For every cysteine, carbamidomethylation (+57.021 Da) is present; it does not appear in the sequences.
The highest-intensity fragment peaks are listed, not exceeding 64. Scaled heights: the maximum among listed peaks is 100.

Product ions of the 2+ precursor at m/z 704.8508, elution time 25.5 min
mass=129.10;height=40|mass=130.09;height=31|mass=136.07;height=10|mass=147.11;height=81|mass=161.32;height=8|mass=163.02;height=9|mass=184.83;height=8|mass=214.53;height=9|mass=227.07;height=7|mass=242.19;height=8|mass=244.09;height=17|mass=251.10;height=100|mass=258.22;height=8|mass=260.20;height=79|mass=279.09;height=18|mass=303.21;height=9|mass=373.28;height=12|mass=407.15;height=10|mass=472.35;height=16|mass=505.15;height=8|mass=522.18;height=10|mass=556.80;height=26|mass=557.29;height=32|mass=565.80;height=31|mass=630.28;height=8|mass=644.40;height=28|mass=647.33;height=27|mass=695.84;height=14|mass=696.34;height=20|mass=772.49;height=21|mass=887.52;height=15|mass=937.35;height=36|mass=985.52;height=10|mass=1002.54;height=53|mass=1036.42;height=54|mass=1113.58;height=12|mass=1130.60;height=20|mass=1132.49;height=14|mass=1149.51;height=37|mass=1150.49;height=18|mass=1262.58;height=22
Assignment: DYQDDKGDVILK (almost certain, 99%)
Elemental formula: C61H97N15O23; Precursor mass error: -0.8 ppm; Intensity explained: 90%; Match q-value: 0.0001; Protein's organism: Caenorhabditis elegans; Neutral mass: 1407.687 Da; Order not fixed by the main ion series: G7-D8
Fragment matches:
* 147.11 = y1
* 260.20 = y2
* 373.28 = y3
* 472.35 = y4
* 644.40 = y6
* 772.49 = y7
* 887.52 = y8
* 1002.54 = y9
* 1130.60 = y10
* 565.80 = y10^2
* 647.33 = y11^2
* 279.09 = b2
* 407.15 = b3
* 522.18 = b4
* 937.35 = b8
* 1036.42 = b9
* 1149.51 = b10
* 1262.58 = b11
* 129.10 = y1-18
* 130.09 = y1-17
* 242.19 = y2-18
* 985.52 = y9-17
* 1113.58 = y10-17
* 556.80 = y10-18^2
* 557.29 = y10-17^2
* 505.15 = b4-17
* 251.10 = a2
* 695.84 = precursor-18^2
* 696.34 = precursor-17^2
* 244.09 = int(QD)
* 136.07 = Imm-Y

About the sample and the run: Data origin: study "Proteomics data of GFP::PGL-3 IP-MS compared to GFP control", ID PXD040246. The sample material stems from Caenorhabditis elegans. The sample: material: embryos; treatment: heat stress (26 °C); extract: GFP-Trap immunoprecipitation. Protease used: trypsin. Peptides were fragmented with HCD and the spectra were recorded on Orbitrap Exploris 480.